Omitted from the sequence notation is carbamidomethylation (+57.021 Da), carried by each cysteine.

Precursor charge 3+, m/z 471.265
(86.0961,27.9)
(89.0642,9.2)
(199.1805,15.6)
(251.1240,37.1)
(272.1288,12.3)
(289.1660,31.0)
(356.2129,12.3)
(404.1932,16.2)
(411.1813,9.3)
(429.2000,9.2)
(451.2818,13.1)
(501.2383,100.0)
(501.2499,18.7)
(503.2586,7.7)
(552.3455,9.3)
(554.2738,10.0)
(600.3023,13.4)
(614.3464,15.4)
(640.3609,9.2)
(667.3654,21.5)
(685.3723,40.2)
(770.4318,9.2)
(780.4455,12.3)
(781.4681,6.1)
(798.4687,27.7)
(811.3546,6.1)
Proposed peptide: ELLITDLLPDNR
Assignment confidence: 99%
Next best: none close
Modifications: none
Elemental formula: C62H106N16O21
Calculated mass: 1410.7718 Da
Bond coverage: 6 of 11
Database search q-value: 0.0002
Residues the ladder does not order: E1-L3, I4-D6, N11-R12
Assigned peaks: imm L/I at 86.0961, y4^2 at 251.1240, y2 at 289.1660, b3 at 356.2129, y3 at 404.1932, y4 at 501.2383, b5-18 at 552.3455, b6-18 at 667.3654, b6 at 685.3723, b7-18 at 780.4455, b7 at 798.4687

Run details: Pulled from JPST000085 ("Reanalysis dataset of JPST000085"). Sample source (organism): Homo sapiens. Recorded for this sample: strain: 585A1 induced pluripotent stem cell line; material: cells. Proteins were subjected to digestion with trypsin. Analysis was carried out on TripleTOF 5600.